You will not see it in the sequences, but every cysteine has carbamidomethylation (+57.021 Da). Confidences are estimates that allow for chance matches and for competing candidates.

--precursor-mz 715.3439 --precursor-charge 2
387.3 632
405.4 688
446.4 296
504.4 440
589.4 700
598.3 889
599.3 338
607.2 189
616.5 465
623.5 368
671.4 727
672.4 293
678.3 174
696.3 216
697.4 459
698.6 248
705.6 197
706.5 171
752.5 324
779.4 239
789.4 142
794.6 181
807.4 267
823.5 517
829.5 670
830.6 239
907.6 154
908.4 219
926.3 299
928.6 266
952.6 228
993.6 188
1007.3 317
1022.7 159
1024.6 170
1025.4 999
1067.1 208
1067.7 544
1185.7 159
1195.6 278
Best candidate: SFQDEAELVEEK[Label:13C(6)] (very high)
Mods: a heavy SILAC label on K12
Elemental formula: C55[13C]6H94N14O25
Precursor error: +1.2 ppm
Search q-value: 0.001
From protein: DNA-directed RNA polymerase III subunit RPC3 (RPC82, P32349)
Protein's organism: Saccharomyces cerevisiae
Neutral mass: 1428.673 Da
Order taken from the database: S1-F2, L8-K12
Labelled peaks:
589.4,b5-H2O
598.3,y10++
607.2,b5
623.5,y5
678.3,b6
752.5,y6
779.4,a7
789.4,b7-H2O
807.4,b7
823.5,y7
952.6,y8
1067.7,y9
1195.6,y10

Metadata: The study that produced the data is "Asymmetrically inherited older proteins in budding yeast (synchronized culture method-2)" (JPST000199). The analysed material came from Saccharomyces cerevisiae. Sample conditions: run type: fraction series; material: mother cells; time: one synchronized cell cycle from virgin G1 cells; fraction: 2. Protein cleavage by trypsin. The experiment used LTQ Orbitrap as its mass spectrometer. Fragments were measured at unit resolution, so match them within 0.5 m/z.